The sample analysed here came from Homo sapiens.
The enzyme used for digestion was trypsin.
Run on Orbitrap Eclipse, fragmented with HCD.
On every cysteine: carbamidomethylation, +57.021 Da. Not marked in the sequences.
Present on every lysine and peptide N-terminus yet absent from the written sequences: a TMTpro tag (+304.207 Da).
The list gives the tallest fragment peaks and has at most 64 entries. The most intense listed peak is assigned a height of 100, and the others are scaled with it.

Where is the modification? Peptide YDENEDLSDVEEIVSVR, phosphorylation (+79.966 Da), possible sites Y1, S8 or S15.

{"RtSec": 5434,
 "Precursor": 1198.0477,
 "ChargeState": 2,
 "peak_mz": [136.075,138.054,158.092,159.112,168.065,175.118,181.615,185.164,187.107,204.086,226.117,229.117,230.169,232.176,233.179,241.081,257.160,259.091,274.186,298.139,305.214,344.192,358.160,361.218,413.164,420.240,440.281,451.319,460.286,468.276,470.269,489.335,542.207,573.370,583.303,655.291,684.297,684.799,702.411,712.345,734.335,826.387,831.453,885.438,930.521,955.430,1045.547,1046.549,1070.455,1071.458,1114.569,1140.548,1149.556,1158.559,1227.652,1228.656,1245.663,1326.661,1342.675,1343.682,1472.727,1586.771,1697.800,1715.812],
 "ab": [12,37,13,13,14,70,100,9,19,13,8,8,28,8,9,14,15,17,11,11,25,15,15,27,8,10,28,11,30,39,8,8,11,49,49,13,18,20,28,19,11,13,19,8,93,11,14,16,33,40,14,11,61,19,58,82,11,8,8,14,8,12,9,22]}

The answer is S8, corresponding to YDENEDLS(ph)DVEEIVSVR. Take b1 at 468.276, b2 at 583.303 and b6 at 1070.455: this evidence fits S8 and not Y1. Supporting ion data: y4 at 460.286, y5 at 573.370 and y8 at 930.521. Fit: S8, not S15.

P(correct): 0.99
Ions assigned: {"imm. Y": 136.075, "y1-NH3": 158.092, "internal VS-CO": 159.112, "y1": 175.118, "internal VS": 187.107, "internal DL": 229.117, "internal EE-H2O": 241.081, "y2-NH3": 257.160, "internal EE": 259.091, "y2": 274.186, "whole tag": 305.214, "y3-NH3": 344.192, "internal EDL": 358.160, "y3": 361.218, "a1": 440.281, "y4": 460.286, "b1": 468.276, "y5": 573.370, "b2": 583.303, "y6": 702.411, "b3": 712.345, "b4": 826.387, "y7": 831.453, "y8": 930.521, "b5": 955.430, "y9": 1045.547, "y9 isotope": 1046.549, "b6": 1070.455, "b6 isotope": 1071.458, "y10-H3PO4": 1114.569, "y11-H3PO4": 1227.652, "y11-H3PO4 isotope": 1228.656, "y12-H3PO4": 1342.675}